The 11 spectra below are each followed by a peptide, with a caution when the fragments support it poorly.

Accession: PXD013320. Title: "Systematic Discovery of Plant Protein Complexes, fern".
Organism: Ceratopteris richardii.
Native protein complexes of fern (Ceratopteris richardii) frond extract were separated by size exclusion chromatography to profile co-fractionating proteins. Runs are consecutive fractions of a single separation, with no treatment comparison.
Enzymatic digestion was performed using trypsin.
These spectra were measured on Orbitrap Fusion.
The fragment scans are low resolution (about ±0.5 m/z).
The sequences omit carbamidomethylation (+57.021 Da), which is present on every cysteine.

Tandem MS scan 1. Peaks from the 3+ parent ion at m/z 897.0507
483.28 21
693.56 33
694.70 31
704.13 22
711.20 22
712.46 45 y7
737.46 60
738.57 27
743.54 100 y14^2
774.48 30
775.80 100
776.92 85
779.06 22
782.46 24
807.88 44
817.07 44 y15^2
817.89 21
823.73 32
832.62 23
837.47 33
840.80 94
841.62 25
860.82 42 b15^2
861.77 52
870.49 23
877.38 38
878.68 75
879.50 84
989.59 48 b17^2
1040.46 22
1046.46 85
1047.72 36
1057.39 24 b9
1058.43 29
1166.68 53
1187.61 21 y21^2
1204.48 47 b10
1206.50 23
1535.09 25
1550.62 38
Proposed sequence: EGEDHFGWVFPSSEDEEPGAQPDK (90%)
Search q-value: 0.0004

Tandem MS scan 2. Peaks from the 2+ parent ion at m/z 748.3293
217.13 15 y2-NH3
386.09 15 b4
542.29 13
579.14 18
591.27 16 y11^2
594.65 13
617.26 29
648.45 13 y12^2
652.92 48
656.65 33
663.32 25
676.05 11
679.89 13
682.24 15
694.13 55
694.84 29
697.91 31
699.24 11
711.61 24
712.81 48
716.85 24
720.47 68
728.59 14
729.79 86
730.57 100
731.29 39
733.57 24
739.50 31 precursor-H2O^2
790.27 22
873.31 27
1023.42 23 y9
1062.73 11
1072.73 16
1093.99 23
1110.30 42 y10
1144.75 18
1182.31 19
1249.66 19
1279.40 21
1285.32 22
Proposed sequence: SINASNDEDQSTSK (90%)
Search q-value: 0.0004

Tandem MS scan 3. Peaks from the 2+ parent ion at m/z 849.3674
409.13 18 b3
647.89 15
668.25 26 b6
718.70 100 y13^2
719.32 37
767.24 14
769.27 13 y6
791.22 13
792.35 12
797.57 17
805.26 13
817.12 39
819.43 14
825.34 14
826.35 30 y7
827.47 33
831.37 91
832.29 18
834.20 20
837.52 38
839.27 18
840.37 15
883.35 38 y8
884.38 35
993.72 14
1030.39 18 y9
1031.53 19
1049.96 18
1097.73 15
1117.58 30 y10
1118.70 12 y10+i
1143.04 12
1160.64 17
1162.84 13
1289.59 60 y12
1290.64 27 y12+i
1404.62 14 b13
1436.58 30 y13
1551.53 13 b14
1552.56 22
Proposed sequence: NFFGDSFGGM(+15.99)QEAFK (99%)
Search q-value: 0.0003

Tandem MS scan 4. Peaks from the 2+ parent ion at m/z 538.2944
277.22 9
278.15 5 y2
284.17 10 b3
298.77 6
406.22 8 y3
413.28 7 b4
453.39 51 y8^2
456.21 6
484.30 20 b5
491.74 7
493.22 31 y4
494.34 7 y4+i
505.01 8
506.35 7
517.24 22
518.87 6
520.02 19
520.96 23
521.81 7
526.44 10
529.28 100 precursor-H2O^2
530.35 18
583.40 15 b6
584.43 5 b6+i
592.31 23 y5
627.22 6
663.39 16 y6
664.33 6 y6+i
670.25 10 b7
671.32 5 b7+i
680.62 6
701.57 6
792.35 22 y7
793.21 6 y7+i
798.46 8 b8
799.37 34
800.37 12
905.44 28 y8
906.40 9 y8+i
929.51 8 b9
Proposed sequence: AVIEAVSQMK (99%)
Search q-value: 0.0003

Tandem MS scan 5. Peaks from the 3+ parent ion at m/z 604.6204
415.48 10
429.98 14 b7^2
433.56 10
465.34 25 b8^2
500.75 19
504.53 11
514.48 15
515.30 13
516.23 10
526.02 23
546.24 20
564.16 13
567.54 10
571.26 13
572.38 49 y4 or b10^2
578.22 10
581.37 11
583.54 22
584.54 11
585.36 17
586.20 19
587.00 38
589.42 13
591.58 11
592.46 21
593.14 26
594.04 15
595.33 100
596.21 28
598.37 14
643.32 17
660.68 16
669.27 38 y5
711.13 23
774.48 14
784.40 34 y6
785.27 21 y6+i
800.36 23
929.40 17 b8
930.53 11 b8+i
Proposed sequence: VTYHDIEAVDPDFYK (99%)
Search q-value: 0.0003

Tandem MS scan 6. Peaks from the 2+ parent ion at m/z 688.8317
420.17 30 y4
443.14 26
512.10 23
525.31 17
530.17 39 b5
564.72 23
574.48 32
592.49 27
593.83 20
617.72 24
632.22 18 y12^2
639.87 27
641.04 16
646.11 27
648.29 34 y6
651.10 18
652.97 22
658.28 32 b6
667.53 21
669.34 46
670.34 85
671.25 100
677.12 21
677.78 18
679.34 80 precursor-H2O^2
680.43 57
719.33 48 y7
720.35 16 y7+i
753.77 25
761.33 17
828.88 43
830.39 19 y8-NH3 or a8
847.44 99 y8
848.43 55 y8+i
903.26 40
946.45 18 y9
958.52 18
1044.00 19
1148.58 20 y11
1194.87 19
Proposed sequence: LDDSVQAEVSGEK (99%)
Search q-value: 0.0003

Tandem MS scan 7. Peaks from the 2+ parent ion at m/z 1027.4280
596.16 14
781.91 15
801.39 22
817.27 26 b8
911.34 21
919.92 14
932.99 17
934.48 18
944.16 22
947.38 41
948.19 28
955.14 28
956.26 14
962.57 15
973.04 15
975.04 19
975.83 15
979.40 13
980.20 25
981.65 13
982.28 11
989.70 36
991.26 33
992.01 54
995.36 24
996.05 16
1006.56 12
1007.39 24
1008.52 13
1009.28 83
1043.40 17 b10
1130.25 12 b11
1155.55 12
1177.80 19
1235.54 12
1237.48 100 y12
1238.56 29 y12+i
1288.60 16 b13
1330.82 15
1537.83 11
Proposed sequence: ADNQSDGEPESTGVEFETAA (60%); alternatively something unlisted (40%)

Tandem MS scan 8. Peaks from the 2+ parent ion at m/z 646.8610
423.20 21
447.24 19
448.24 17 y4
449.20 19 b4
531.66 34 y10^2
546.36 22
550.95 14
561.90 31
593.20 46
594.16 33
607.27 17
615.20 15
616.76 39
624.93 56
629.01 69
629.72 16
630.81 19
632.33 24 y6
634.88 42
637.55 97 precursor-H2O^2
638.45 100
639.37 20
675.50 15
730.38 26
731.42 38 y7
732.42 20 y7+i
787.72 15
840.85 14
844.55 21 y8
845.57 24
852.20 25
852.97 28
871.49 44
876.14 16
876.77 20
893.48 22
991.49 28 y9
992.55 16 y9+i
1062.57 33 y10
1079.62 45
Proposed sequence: TEAM(+15.99)IVLATLSK (99%)
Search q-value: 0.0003

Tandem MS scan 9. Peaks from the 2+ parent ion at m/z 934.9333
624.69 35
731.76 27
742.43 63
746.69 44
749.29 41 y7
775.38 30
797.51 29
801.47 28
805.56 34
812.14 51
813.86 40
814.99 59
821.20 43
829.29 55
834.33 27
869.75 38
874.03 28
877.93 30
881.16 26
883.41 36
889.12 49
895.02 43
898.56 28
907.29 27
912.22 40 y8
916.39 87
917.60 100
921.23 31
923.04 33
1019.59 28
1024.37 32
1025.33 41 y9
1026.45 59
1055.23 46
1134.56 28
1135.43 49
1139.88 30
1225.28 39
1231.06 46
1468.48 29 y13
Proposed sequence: EAAEANEELYGTMLAEK (90%)
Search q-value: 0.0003

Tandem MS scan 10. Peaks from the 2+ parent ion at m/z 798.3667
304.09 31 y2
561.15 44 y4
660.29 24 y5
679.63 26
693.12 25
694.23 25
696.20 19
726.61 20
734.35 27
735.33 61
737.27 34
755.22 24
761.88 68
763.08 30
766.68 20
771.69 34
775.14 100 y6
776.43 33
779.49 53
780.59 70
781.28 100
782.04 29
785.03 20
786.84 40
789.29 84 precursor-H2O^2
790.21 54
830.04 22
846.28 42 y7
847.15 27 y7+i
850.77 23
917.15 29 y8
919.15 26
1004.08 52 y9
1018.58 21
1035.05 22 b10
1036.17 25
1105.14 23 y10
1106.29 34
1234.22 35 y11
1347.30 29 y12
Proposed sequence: M(+15.99)TLETSAADVQEER (99%)
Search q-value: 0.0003

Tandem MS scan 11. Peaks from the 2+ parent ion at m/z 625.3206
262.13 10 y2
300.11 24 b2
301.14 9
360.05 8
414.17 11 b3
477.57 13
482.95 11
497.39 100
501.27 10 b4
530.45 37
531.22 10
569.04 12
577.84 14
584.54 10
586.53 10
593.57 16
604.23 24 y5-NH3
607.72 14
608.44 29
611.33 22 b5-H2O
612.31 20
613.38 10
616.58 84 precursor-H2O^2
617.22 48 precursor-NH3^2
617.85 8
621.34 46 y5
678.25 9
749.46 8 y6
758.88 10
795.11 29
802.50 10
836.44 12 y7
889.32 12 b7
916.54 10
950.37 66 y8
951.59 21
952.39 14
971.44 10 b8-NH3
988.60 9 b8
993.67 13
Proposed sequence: LWNSQPYVSR (99%)
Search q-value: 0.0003